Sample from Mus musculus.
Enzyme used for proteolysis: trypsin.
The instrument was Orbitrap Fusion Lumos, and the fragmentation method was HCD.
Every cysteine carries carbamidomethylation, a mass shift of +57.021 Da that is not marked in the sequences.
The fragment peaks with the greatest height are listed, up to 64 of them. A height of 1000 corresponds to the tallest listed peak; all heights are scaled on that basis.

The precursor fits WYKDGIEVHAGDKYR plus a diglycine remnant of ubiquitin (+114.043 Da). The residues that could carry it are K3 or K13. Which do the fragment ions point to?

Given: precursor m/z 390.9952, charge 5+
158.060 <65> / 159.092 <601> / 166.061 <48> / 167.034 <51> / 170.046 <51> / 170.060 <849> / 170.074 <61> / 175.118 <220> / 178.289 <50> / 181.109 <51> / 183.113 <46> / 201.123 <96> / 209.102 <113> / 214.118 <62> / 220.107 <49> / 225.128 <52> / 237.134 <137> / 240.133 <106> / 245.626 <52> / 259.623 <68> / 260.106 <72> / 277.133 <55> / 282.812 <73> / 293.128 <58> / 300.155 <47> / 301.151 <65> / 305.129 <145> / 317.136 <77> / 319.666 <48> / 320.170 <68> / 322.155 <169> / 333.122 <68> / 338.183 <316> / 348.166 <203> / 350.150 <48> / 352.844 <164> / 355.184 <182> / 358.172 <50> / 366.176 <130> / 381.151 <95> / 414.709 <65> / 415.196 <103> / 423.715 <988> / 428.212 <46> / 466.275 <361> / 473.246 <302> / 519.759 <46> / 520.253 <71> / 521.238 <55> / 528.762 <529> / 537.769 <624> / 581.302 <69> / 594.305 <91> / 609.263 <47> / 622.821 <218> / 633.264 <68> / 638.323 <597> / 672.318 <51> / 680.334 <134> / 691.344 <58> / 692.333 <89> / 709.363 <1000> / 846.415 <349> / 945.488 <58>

On the basis of y7++ at 423.715, y9++ at 537.769 and y6+ at 709.363, the site that fits is K3, not K13. With the modification at K3, the peptide reads WYK[+114.0429]DGIEVHAGDKYR.

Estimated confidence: very strong, 99%
Assignments: 709.363 is y6+, 423.715 is y7++, 537.769 is y9++, 159.092 is immonium W, 638.323 is y5+, 528.762 is y9-H2O++, 466.275 is y3+, 846.415 is y7+, 338.183 is y2+, 473.246 is y8++, 175.118 is y1+, 622.821 is y11++, 348.166 is internal EVH-H2O, 355.184 is y6++, 322.155 is a2+, 237.134 is internal VH, 680.334 is y12++, 366.176 is internal EVH, 209.102 is internal HA, 415.196 is y7-NH3++, 381.151 is internal HAGD, 594.305 is y10++, 692.333 is y6-NH3+, 282.812 is y7+++, 581.302 is y4+, 320.170 is y2-H2O+, 414.709 is y7-H2O++, 301.151 is internal GDK, 691.344 is y6-H2O+, 945.488 is y8+, 521.238 is internal YK[+114.0429]D, 225.128 is y3-NH3++, 181.109 is internal HA-CO, 358.172 is internal K[+114.0429]D, 350.150 is b2+, 319.666 is y5++, 300.155 is internal GIE